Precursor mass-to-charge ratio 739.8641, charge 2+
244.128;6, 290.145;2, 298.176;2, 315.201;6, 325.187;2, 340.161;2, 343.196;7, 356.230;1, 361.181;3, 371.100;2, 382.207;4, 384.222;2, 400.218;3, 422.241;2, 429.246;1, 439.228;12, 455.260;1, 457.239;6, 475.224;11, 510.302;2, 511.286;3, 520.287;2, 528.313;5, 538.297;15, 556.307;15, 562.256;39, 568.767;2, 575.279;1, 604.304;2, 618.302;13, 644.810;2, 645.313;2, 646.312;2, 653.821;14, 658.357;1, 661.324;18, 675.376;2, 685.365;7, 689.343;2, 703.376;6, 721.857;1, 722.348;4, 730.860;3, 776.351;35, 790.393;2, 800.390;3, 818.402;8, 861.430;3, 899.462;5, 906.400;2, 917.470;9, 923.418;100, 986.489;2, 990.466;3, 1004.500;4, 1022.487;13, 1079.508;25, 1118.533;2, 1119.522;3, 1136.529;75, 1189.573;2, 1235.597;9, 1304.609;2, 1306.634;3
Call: TAAVGGVFDVSNADR [0.99]
Calculated monoisotopic mass: 1477.7161 Da
Precursor error: -1.7 ppm
Matched intensity: 92%
Protein: Creatine kinase B-type (CKB, P12277)
Observed mass: 1477.714 Da
Cleavage: one end was not made by the enzyme
Order not shown by the fragments: none
Matched peaks:
244.128;6 "b3", 290.145;2 "y2", 298.176;2 "?", 315.201;6 "a4", 325.187;2 "b4-H2O", 340.161;2 "?", 343.196;7 "b4", 356.230;1 "?", 361.181;3 "y3", 371.100;2 "?", 382.207;4 "b5-H2O", 384.222;2 "?", 400.218;3 "b5", 422.241;2 "?", 429.246;1 "a6", 439.228;12 "b6-H2O", 455.260;1 "?", 457.239;6 "b6", 475.224;11 "y4", 510.302;2 "?", 511.286;3 "?", 520.287;2 "?", 528.313;5 "a7", 538.297;15 "b7-H2O", 556.307;15 "b7", 562.256;39 "y5", 568.767;2 "y11 2+", 575.279;1 "?", 604.304;2 "?", 618.302;13 "y12 2+", 644.810;2 "y13-H2O 2+", 645.313;2 "y13-NH3 2+", 646.312;2 "?", 653.821;14 "y13 2+", 658.357;1 "?", 661.324;18 "y6", 675.376;2 "a8", 685.365;7 "b8-H2O", 689.343;2 "y14 2+", 703.376;6 "b8", 721.857;1 "?", 722.348;4 "?", 730.860;3 "prec-H2O 2+", 776.351;35 "y7", 790.393;2 "?", 800.390;3 "b9-H2O", 818.402;8 "b9", 861.430;3 "?", 899.462;5 "b10-H2O", 906.400;2 "y8-NH3", 917.470;9 "b10", 923.418;100 "y8", 986.489;2 "b11-H2O", 990.466;3 "?", 1004.500;4 "b11", 1022.487;13 "y9", 1079.508;25 "y10", 1118.533;2 "?", 1119.522;3 "?", 1136.529;75 "y11", 1189.573;2 "b13", 1235.597;9 "y12", 1304.609;2 "b14", 1306.634;3 "y13"

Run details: Species: Homo sapiens. The sample: material: cerebral cortex; time: adult. Peptides were produced with trypsin as the protease. Setup: LTQ Orbitrap Velos, CID.